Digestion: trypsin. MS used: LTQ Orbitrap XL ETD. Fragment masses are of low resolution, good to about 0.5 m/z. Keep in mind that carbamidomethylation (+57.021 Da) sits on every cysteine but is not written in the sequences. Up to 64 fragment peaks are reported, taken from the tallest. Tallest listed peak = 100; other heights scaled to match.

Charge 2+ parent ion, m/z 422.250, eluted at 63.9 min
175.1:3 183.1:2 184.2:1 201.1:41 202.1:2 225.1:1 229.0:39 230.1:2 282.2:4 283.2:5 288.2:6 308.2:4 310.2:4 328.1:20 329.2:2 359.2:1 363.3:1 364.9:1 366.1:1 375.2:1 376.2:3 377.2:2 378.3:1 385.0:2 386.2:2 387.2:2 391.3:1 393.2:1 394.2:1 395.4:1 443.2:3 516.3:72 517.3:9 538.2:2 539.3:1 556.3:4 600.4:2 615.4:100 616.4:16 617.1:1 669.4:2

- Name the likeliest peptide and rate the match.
  - DLVDLLR (confidence 0.95)

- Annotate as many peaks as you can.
  y(1): 175.1
a(2): 201.1
b(2): 229.0
y(2): 288.2
y(5)^2+: 308.2
b(3)-18: 310.2
b(3): 328.1
b(4): 443.2
y(4): 516.3
y(4) M+1: 517.3
b(5)-18: 538.2
b(5): 556.3
y(5): 615.4
y(5) M+1: 616.4
b(6): 669.4

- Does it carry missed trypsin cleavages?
  No missed cleavages.

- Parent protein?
  Probable eukaryotic initiation factor 4A (Tc00.1047053508973.50, Q4DBF7), residues 431 to 437 (shared; other genes: 1).

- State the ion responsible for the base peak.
  At m/z 615.4: y(5), corresponding to the last 5 residues (VDLLR), charge 1+.